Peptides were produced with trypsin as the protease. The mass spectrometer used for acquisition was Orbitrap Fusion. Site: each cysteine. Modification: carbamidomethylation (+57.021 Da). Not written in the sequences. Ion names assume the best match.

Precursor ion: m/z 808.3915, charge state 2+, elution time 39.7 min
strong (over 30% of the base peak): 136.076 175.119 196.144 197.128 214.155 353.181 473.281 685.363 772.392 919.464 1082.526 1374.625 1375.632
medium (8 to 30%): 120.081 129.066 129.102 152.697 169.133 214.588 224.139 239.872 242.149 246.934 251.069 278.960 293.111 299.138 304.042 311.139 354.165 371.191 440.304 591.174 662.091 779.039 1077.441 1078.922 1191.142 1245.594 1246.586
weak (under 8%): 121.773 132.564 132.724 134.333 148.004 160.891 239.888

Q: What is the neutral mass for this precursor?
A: 1614.768 Da, from (m/z − 1.00728) × 2.

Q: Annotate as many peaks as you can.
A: 120.08 -> immonium F | 136.08 -> immonium Y | 175.12 -> y1 | 214.16 -> a2 | 224.14 -> b2-H2O | 242.15 -> b2 | 293.11 -> int(EY) | 311.14 -> int(YF) | 353.18 -> b3-H2O | 354.17 -> b3-NH3 | 371.19 -> b3 | 473.28 -> y4 | 685.36 -> y6 | 772.39 -> y7 | 919.46 -> y8 | 1082.53 -> y9 | 1245.59 -> y10 | 1246.59 -> y10 isotope | 1374.63 -> y11 | 1375.63 -> y11 isotope

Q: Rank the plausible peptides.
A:
1) QIEYYFSPDNLAR	99%

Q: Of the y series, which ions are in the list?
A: y1, y4, y6, y7, y8, y9, y10 and y11.